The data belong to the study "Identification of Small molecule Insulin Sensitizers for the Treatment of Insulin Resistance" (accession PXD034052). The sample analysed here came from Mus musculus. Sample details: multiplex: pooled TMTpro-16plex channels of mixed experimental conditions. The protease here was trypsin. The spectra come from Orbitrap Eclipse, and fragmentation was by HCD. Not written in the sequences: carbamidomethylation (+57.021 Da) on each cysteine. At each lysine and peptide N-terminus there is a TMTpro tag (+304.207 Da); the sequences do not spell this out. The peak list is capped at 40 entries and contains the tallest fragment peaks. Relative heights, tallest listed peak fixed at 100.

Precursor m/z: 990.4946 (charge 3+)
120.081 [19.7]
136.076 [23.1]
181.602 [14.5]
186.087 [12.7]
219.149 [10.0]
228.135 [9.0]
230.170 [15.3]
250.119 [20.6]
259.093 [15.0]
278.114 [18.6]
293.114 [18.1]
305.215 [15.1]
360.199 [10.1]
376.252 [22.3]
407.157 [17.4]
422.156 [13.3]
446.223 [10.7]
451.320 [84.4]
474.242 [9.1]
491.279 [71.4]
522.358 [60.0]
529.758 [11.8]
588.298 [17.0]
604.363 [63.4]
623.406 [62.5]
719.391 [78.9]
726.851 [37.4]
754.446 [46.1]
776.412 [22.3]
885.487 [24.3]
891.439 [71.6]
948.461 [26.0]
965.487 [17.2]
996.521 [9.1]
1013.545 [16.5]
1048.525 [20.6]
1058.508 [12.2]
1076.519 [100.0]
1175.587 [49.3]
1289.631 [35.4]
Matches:
1. ADIDGDGQVNYEEFVQMMTAK - very high
Mass error: +5.9 ppm | Cleavages seen: 16 of 20 | Measured neutral mass: 2968.462 Da | Specificity: one end was not made by the enzyme | Order taken from the database: Y11-V15
Peak labels: y1 (451.320), y2 (522.358), y3 (623.406), y4 (754.446), y5 (885.487), y6 (1013.545), b1 (376.252), b2 (491.279), b3 (604.363), b4 (719.391), b5 (776.412), b6 (891.439), b7 (948.461), b8 (1076.519), b9 (1175.587), b10 (1289.631), y6-NH3 (996.521), b8-H2O (1058.508), a8 (1048.525), int. GQ (186.087), int. QV (228.135), int. NY-CO (250.119), int. EE (259.093), int. NY (278.114), int. YE (293.114), int. NYE (407.157), int. YEE (422.156), F immonium (120.081), Y immonium (136.076), tag ion (305.215)